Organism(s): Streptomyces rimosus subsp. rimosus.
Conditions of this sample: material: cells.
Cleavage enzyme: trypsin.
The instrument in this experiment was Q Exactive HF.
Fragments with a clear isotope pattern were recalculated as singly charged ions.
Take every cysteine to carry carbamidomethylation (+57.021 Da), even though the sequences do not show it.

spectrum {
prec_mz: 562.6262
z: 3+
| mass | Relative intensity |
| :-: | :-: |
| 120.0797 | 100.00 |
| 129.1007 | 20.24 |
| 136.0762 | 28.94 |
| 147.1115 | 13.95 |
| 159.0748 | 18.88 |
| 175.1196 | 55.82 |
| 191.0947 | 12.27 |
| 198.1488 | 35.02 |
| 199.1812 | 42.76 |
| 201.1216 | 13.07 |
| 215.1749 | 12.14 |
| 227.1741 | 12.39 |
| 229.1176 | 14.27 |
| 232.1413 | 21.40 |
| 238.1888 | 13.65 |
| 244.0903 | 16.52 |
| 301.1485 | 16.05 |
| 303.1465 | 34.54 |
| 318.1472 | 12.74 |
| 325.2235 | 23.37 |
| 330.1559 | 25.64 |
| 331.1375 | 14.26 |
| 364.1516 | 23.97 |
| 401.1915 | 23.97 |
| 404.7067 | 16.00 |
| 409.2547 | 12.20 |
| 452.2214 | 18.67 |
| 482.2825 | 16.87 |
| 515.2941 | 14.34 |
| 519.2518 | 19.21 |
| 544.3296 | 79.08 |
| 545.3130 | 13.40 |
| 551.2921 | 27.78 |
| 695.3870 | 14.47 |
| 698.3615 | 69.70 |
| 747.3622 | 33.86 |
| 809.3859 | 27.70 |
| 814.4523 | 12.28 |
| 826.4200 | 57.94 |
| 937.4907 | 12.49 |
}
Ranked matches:
#1 GKDLDFAIQFVNYR - firm, 99%
Theoretical neutral mass: 1684.8573 Da; Error: -0.3 ppm; Intensity explained: 47%; Protein: Nucleotide-binding protein SRIMR7_22155 (SRIMR7_22155, A0ABY3Z4V3); Precursor neutral mass: 1684.857 Da
Identified fragments: 120.0797 [imm F], 136.0762 [imm Y], 175.1196 [y1], 201.1216 [int. DL-28], 229.1176 [int. DL], 301.1485 [b3], 330.1559 [b6-17^2+], 452.2214 [y3], 551.2921 [y4], 698.3615 [y5], 747.3622 [b7], 809.3859 [y6-17], 826.4200 [y6]